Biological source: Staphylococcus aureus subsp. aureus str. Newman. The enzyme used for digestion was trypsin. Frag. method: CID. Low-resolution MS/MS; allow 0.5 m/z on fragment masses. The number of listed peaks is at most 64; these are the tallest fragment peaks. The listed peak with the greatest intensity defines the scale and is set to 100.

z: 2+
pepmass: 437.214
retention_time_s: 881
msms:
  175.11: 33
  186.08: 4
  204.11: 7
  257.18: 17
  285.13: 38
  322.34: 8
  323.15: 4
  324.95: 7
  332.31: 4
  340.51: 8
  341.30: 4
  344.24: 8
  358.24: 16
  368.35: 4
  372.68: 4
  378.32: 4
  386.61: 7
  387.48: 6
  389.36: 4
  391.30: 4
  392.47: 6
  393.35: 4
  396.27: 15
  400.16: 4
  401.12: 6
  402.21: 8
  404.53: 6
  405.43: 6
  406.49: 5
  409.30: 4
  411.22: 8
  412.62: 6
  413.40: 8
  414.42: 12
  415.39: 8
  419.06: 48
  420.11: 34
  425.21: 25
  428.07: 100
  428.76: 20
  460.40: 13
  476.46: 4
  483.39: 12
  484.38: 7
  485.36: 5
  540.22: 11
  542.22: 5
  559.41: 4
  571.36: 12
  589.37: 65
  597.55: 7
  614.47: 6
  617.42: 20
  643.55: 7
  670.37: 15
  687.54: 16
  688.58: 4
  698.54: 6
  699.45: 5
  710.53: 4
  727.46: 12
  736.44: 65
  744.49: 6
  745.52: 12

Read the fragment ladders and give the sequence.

Precursor at m/z 437.214 and 2+, hence neutral mass 872.413 Da.

From a start of water plus a proton (19.018), the y ions read from the C-terminal end:
y2 204.11: +185.09 = a gap that may be A + N, or G + K/Q (this step gives no order)
y3 332.31: +128.20 = K/Q
y4 389.36: +57.05 = G
y5 460.40: +71.04 = A
y6 589.37: +128.97 = E
y7 736.44: +147.07 = F
Step from the final y ion to the whole peptide (MH+): 136.98 = H

The b ladder begins at 1.007 (a proton) and is read from the N-terminus:
b2 285.13: +284.12 = a gap that may be F + H, or H + M(+15.99), or K/Q + R (this step gives no order)
b3 414.42: +129.29 = E
b(n) 542.22: +127.80 = a gap that may be K/Q, or A + G (this step gives no order)
b(n) 670.37: +128.15 = K/Q
b(n) 727.46: +57.09 = G
Last b ion to MH+ minus water: 127.95 = K/Q

The sequence assigned to this spectrum is HFEAGQGK, and its computed mass is 872.414 Da. Telling K from Q takes more than these masses.

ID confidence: confident
Ion assignments:
parent-18^2	428.07
y7	736.44
y6	589.37
b2	285.13
a2	257.18
b6	670.37
b3-18	396.27
y5	460.40
b3	414.42
b7	727.46
y6-18	571.36
y2	204.11
b5	542.22
y3	332.31
y4	389.36